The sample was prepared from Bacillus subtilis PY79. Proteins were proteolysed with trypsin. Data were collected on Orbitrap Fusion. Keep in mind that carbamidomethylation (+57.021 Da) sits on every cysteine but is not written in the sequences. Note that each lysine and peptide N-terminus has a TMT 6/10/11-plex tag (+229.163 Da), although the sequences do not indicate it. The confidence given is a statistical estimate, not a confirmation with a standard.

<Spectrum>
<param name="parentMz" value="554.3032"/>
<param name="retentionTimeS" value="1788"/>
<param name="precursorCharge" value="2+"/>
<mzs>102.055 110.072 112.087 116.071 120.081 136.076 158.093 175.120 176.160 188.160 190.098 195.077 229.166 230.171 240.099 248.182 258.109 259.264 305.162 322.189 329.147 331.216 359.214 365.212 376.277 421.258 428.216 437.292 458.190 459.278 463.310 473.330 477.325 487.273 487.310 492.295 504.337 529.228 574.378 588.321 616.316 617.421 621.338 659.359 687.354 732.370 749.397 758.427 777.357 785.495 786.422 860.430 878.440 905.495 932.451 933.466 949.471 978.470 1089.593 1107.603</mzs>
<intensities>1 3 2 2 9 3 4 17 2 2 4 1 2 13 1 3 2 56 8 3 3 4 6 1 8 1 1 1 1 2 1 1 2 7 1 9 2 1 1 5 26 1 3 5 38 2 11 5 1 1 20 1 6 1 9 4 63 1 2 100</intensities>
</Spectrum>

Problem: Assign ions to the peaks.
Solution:
m/z 102.055: imm(E)
m/z 112.087: imm(R-NH3)
m/z 120.081: imm(F)
m/z 158.093: y1-NH3
m/z 175.120: y1
m/z 230.171: whole tag
m/z 305.162: y2-NH3
m/z 322.189: y2
m/z 329.147: int. QEA
m/z 331.216: a1
m/z 359.214: b1
m/z 421.258: y3
m/z 428.216: int. QEAV
m/z 459.278: a2
m/z 487.273: b2
m/z 492.295: y4
m/z 588.321: a3
m/z 616.316: b3
m/z 621.338: y5
m/z 659.359: a4
m/z 687.354: b4
m/z 732.370: y6-NH3
m/z 749.397: y6
m/z 758.427: a5
m/z 786.422: b5
m/z 1107.603: prec

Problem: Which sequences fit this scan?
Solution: EQEAVFR 99%